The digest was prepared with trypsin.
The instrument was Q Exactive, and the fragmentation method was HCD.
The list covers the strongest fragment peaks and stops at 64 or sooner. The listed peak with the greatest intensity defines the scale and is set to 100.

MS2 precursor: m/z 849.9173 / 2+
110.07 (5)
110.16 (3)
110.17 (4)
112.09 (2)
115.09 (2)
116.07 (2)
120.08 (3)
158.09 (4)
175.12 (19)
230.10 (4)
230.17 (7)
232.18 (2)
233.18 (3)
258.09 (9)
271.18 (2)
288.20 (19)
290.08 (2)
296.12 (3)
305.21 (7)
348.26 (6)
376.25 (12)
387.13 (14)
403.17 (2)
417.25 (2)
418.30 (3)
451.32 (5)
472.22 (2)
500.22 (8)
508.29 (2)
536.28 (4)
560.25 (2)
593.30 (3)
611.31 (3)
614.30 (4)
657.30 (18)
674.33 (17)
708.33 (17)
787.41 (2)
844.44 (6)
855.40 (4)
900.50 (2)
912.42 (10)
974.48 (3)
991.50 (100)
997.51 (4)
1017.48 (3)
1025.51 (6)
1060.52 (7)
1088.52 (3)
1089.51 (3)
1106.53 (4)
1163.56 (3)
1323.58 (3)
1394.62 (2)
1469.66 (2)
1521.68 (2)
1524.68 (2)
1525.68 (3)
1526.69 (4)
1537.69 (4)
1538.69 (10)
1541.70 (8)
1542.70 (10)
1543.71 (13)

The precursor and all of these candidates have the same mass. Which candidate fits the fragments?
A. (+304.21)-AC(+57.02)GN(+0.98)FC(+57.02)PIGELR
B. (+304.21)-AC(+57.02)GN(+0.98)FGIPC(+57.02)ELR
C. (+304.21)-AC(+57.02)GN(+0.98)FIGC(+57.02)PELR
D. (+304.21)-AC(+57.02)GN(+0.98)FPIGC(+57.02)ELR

B - (+304.21)-AC(+57.02)GN(+0.98)FGIPC(+57.02)ELR. In terms of matched b and y ions, the counts are 13 for A, 17 for B, 15 for C and 13 for D.

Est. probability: 99%
Matched peaks: 991.50 = y8, 288.20 = y2, 175.12 = y1, 657.30 = y5-NH3, 674.33 = y5, 708.33 = b4, 387.13 = internal-PC(+57.02)E, 376.25 = b1, 912.42 = b6, 258.09 = internal-PC(+57.02), 500.22 = internal-IPC(+57.02)E, 305.21 = intact tag, 348.26 = a1, 1025.51 = b7, 844.44 = y7, 997.51 = a7, 536.28 = b2, 230.10 = internal-PC(+57.02)-CO, 1106.53 = y9, 158.09 = y1-NH3, 855.40 = b5, 1323.58 = y11, 120.08 = immonium F, 1163.56 = y10, 974.48 = y8-NH3, 1088.52 = y9-H2O, 1089.51 = y9-NH3, 593.30 = b3, 112.09 = immonium R-NH3, 417.25 = y3, 271.18 = y2-NH3, 403.17 = internal-C(+57.02)EL, 290.08 = internal-C(+57.02)E, 560.25 = y4-NH3, 1394.62 = b10-NH3, 508.29 = a2, 787.41 = y6